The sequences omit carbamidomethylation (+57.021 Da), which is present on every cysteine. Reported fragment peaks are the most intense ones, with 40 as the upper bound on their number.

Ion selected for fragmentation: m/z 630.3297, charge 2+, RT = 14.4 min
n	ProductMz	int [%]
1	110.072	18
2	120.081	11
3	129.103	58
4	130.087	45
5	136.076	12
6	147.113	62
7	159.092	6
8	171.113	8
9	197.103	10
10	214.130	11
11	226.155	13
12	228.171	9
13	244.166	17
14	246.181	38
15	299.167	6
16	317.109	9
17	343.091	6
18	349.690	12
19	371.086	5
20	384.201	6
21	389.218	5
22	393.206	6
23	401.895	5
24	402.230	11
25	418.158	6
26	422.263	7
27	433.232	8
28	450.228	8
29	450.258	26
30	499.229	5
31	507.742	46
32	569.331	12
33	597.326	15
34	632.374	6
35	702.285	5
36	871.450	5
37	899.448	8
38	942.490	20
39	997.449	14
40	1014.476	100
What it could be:
- GRVHFTSNDVK (99%)
Modified residues: none; Mass error: +2.4 ppm; Matched intensity: 83%; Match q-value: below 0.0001; Residues whose order the peaks leave open: G1-R2, V3-H4
Assignments:
147.113: y1+ +K
246.181: y2+ +V
214.130: b2+ +GR
450.258: b4+ +VH
597.326: b5+ +F
299.167: b5++
349.690: b6++ +T
393.206: b7++ +S
899.448: b8+ +N
450.228: b8++
1014.476: b9+ +D
507.742: b9++
129.103: y1-H2O+
130.087: y1-NH3+
228.171: y2-H2O+
197.103: b2-NH3+
433.232: b4-NH3+
384.201: b7-H2O++
997.449: b9-NH3+
499.229: b9-NH3++
422.263: a4+
569.331: a5+
871.450: a8+
317.109: internal-SND
418.158: internal-TSND
110.072: imm. H
120.081: imm. F

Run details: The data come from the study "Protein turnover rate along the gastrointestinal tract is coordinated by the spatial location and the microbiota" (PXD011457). The biological source of the sample is Mus musculus. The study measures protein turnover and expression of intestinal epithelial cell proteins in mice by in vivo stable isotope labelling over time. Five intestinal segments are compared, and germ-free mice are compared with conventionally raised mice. Sample conditions: fraction: SAX fraction pH 11. Digest: trypsin. Which fragmentation method? HCD.